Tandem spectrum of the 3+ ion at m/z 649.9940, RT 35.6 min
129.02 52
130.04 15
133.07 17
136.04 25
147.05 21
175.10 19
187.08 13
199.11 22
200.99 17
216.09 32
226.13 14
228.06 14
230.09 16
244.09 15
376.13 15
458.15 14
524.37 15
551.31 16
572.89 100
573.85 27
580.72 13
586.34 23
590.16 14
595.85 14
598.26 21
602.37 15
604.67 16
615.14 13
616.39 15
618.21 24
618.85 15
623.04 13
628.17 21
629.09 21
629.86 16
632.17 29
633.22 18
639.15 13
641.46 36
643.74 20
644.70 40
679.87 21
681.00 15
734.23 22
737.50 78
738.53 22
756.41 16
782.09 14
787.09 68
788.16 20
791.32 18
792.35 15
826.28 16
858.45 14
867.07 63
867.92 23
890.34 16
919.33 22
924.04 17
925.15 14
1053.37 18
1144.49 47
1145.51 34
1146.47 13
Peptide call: TNC[Carbamidomethyl]VDTIPKKDC[Carbamidomethyl]EVLR, probability 99%
Modifications: carbamidomethylation on C3 and carbamidomethylation on C12 | Chemical formula: C80H138N24O28S2 | Precursor error: +2.5 ppm | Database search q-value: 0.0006 | Species: Exaiptasia diaphana | Residues the ladder does not order: T6-I7, D11-L15
Assignments:
- 175.10: y1
- 216.09: b2
- 376.13: b3
- 458.15: b4-NH3
- 524.37: y8^2
- 572.89: y9^2
- 590.16: b5
- 616.39: y15^3
- 679.87: y11^2
- 737.50: y12^2
- 787.09: y13^2
- 791.32: y6
- 867.07: y14^2
- 919.33: y7
- 924.04: y15^2
- 1144.49: y9
- 1145.51: y9 iso1

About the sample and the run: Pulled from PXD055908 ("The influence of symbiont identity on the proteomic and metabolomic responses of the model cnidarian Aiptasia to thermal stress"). Organism(s): Exaiptasia diaphana. Sample details: material: host tissue fraction (symbionts removed). Digestion was done with trypsin. The fragmentation method was HCD, and the measurements were made on Orbitrap Fusion Lumos. MS2 resolution: low (0.5 m/z tolerance).